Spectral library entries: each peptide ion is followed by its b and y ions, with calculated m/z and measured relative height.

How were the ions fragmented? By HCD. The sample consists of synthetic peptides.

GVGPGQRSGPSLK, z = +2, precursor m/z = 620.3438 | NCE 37
[147.11, 500] <y(1)>
[157.10, 230] <b(2)>
[214.12, 90] <b(3)>
[260.20, 200] <y(2)>
[347.23, 30] <y(3)>
[444.28, 90] <y(4)>
[501.30, 30] <y(5)>
[513.79, 400] <y(10)²⁺>
[542.30, 1000] <y(11)²⁺>
[588.34, 40] <y(6)>
[591.83, 40] <y(12)²⁺>
[652.35, 30] <b(7)>
[739.38, 40] <b(8)>
[744.44, 90] <y(7)>
[796.41, 150] <b(9)>
[872.49, 30] <y(8)>
[929.52, 150] <y(9)>
[980.49, 250] <b(11)>
[1026.57, 250] <y(10)>
[1083.59, 460] <y(11)>
[1093.57, 170] <b(12)>

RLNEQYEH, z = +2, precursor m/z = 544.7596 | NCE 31
[156.08, 1000] <y(1)>
[270.19, 10] <b(2)>
[285.12, 110] <y(2)>
[321.17, 30] <b(5)²⁺>
[384.24, 20] <b(3)>
[448.18, 50] <y(3)>
[513.28, 80] <b(4)>
[576.24, 20] <y(4)>
[641.34, 190] <b(5)>
[804.40, 230] <b(6)>
[932.41, 10] <y(7)>
[933.44, 860] <b(7)>

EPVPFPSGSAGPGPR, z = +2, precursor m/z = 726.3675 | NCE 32
[175.12, 30] <y(1)>
[227.10, 70] <b(2)>
[272.17, 40] <y(2)>
[326.17, 30] <b(3)>
[441.73, 380] <y(10)²⁺>
[483.27, 30] <y(5)>
[515.26, 50] <y(11)²⁺>
[563.79, 90] <y(12)²⁺>
[613.32, 30] <y(13)²⁺>
[641.34, 30] <y(7)>
[698.36, 100] <y(8)>
[785.39, 100] <y(9)>
[882.44, 1000] <y(10)>
[1029.51, 80] <y(11)>
[1126.56, 650] <y(12)>
[1225.63, 30] <y(13)>

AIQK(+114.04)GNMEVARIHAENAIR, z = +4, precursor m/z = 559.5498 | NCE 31
[175.12, 170] <y(1)>
[185.13, 400] <b(2)>
[288.20, 40] <y(2)>
[313.19, 110] <b(3)>
[359.24, 40] <y(3)>
[405.71, 80] <y(7)²⁺>
[417.24, 70] <y(11)³⁺>
[460.26, 50] <y(12)³⁺>
[473.28, 230] <y(4)>
[503.94, 140] <y(13)³⁺>
[540.31, 110] <y(9)²⁺>
[545.29, 50] <b(14)³⁺>
[560.96, 370] <y(15)³⁺>
[575.83, 480] <y(10)²⁺>
[602.33, 200] <y(5)>
[625.36, 1000] <y(11)²⁺>
[641.67, 880] <y(16)³⁺>
[684.36, 530] <y(17)³⁺>
[689.88, 940] <y(12)²⁺>
[755.40, 450] <y(13)²⁺>
[812.42, 250] <y(14)²⁺>
[840.93, 720] <y(15)²⁺>
[962.00, 60] <y(16)²⁺>

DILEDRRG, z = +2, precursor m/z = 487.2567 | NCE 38
[229.12, 390] <b(2)>
[232.14, 80] <y(2)>
[252.14, 200] <y(4)²⁺>
[342.20, 50] <b(3)>
[373.20, 180] <y(6)²⁺>
[388.24, 260] <y(3)>
[429.74, 1000] <y(7)²⁺>
[632.31, 130] <y(5)>

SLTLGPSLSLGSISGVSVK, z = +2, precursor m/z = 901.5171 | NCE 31
[147.11, 155] <y(1)>
[201.12, 557] <b(2)>
[246.18, 62] <y(2)>
[302.17, 866] <b(3)>
[333.21, 433] <y(3)>
[415.26, 41] <b(4)>
[432.28, 52] <y(4)>
[472.28, 144] <b(5)>
[489.30, 217] <y(5)>
[569.33, 31] <b(6)>
[576.34, 485] <y(6)>
[656.36, 31] <b(7)>
[665.88, 320] <y(14)²⁺>
[689.42, 186] <y(7)>
[694.39, 134] <y(15)²⁺>
[750.94, 41] <y(16)²⁺>
[769.45, 52] <b(8)>
[776.45, 227] <y(8)>
[801.46, 21] <y(17)²⁺>
[833.47, 907] <y(9)>
[856.48, 10] <b(9)>
[946.56, 454] <y(10)>
[1026.58, 10] <b(11)>
[1033.59, 1000] <y(11)>
[1113.61, 10] <b(12)>
[1146.67, 247] <y(12)>
[1233.70, 144] <y(13)>
[1313.73, 41] <b(14)>
[1330.76, 866] <y(14)>
[1370.75, 52] <b(15)>
[1387.78, 907] <y(15)>
[1500.86, 93] <y(16)>
[1601.91, 21] <y(17)>

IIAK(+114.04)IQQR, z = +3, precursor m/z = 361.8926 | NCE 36
[175.12, 280] <y(1)>
[227.18, 70] <b(2)>
[303.18, 200] <y(2)>
[393.73, 10] <y(5)²⁺>
[431.24, 520] <y(3)>
[544.32, 1000] <y(4)>
[786.46, 120] <y(5)>
[857.50, 150] <y(6)>

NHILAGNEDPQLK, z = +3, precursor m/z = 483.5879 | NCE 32
[147.11, 260] <y(1)>
[243.16, 170] <y(4)²⁺>
[252.11, 470] <b(2)>
[260.20, 220] <y(2)>
[275.16, 20] <b(5)²⁺>
[365.19, 620] <b(3)>
[388.26, 60] <y(3)>
[422.21, 20] <y(7)²⁺>
[478.28, 360] <b(4)>
[485.31, 1000] <y(4)>
[549.31, 230] <b(5)>
[600.34, 170] <y(5)>
[606.34, 210] <b(6)>
[720.38, 120] <b(7)>
[729.38, 80] <y(6)>
[843.42, 20] <y(7)>
[849.42, 20] <b(8)>
[900.44, 20] <y(8)>
[964.45, 20] <b(9)>